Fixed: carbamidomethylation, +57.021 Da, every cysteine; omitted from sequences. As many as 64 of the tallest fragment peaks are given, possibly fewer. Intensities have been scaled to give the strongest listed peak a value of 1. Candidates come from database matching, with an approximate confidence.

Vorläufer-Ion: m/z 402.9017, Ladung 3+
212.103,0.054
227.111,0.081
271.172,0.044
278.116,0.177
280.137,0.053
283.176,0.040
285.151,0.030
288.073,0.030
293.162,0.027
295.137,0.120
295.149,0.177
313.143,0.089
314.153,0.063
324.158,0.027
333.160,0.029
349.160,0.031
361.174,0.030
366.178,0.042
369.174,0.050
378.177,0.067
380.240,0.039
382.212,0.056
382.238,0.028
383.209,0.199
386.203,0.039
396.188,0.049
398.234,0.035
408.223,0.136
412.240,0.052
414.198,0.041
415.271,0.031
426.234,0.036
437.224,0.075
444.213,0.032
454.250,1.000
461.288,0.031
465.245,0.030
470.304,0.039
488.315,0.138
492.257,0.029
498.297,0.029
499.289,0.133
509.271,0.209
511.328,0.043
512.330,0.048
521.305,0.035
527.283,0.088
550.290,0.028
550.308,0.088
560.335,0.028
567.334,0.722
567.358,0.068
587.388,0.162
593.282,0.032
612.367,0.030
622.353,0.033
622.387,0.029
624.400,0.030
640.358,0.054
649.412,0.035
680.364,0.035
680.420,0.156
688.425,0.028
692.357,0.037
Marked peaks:
m/z 383.209: y3 +AHR
m/z 454.250: y4 +A
m/z 567.334: y5 +L
m/z 680.420: y6 +L
m/z 414.198: b5
m/z 527.283: b6 +I
m/z 640.358: b7 +L
m/z 295.149: y2-NH3
m/z 437.224: y4-NH3
m/z 550.308: y5-NH3
m/z 295.137: b4-H2O
m/z 396.188: b5-H2O
m/z 509.271: b6-H2O
m/z 622.353: b7-H2O
m/z 386.203: a5
m/z 499.289: a6
m/z 612.367: a7
m/z 212.103: int. PGG
m/z 280.137: int. AAH
m/z 426.234: int. PGGTI
Potential peptides:
1) TPGGTILLAAHR | 90%
Modified residues: none | Elemental formula: C53H91N17O15 | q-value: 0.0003 | Taxon: Caulobacter vibrioides | Precursor neutral mass: 1205.683 Da | Cleavage: one end was not made by the enzyme

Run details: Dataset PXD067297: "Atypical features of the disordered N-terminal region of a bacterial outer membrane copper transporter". This one is from Caulobacter vibrioides NA1000. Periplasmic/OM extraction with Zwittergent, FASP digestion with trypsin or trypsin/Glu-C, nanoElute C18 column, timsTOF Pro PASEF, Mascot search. The sample: strain: NA1000; medium: PYE. The protein sample was treated with trypsin for digestion. Instrument of acquisition: timsTOF Pro.